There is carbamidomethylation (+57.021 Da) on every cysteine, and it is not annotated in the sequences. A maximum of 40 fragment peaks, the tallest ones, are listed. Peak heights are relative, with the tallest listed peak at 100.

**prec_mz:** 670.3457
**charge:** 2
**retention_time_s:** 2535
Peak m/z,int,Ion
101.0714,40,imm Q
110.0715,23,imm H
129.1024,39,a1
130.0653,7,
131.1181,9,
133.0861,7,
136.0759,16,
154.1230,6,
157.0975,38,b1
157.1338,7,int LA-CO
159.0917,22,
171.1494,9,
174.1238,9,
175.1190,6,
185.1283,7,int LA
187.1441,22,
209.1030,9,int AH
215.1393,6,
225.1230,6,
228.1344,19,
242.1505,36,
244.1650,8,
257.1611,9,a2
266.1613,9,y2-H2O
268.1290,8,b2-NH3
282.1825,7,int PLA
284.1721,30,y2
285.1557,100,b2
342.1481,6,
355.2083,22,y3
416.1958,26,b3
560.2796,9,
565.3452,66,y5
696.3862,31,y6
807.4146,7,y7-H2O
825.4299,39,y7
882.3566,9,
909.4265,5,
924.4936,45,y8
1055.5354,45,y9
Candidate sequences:
- (+43.01)-LQMVEMPLAHK [strong, 85%]
Mods: carbamylation on the N-terminus; Formula: C58H98N16O16S2; Theoretical neutral mass: 1338.6788 Da; Intensity explained: 74%; Bond coverage: 8 of 10; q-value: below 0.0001; Source protein: Serpin H1 (Serpinh1, P19324); Location: 252-262; Species: Mus musculus; Observed mass: 1338.677 Da; Order not fixed by the main ion series: P7-L8, H10-K11

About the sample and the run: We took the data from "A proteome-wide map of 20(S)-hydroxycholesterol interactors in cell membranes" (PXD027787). Taxonomy: Mus musculus. Experimental condition: strain: NIH3T3; material: cell lysate; extract: biotinylated 20(S)-hydroxycholesterol probe pulldown. Enzyme used for proteolysis: trypsin. MS2 fragmentation method: HCD.